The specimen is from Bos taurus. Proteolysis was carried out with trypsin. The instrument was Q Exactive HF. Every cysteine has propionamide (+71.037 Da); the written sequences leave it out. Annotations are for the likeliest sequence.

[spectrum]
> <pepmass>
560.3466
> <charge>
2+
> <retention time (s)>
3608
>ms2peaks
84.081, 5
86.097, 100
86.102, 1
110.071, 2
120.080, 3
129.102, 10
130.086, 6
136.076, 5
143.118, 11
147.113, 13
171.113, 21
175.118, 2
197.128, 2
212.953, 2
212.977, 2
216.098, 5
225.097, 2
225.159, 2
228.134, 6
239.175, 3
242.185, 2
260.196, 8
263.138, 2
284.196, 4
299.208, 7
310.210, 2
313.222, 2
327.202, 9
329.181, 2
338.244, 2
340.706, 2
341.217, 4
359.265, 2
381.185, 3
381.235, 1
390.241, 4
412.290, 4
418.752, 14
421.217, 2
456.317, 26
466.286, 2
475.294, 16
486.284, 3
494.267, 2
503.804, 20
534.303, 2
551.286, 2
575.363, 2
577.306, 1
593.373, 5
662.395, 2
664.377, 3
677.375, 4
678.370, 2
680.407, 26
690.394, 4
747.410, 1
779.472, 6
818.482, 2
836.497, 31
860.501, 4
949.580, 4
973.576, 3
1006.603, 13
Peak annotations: y1 +K at 147.113 | y2 +L at 260.196 | y3 +V at 359.265 | y4 +P at 456.317 | y5 +H at 593.373 | y6 +S at 680.407 | y6^2 at 340.706 | y7 +V at 779.472 | y7^2 at 390.241 | y8 +G at 836.497 | y8^2 at 418.752 | y9 +L at 949.580 | y9^2 at 475.294 | y10 +G at 1006.603 | y10^2 at 503.804 | b2 +IG at 171.113 | b3 +L at 284.196 | b4 +G at 341.217 | b7 +VSH at 664.377 | b9 +PV at 860.501 | b10 +L at 973.576 | y1-H2O at 129.102 | y1-NH3 at 130.086 | y2-H2O at 242.185 | y6-H2O at 662.395 | y7-H2O^2 at 381.235 | y8-H2O at 818.482 | y9-H2O^2 at 466.286 | a2 at 143.118 | a4 at 313.222 | PV internal at 197.128 | SH internal at 225.097 | GLG internal at 228.134 | PVL internal at 310.210 | GLGV internal at 327.202 | GVSH internal at 381.185 | VSHP internal at 421.217 | immonium K-NH3 at 84.081 | immonium L/I at 86.097 | immonium H at 110.071
First choice: IGLGVSHPVLK (0.99)
Elemental formula: C52H90N14O13
Calculated mass: 1118.6812 Da
Error: -2.3 ppm
Intensity explained: 86%
Bonds covered: 10 of 10
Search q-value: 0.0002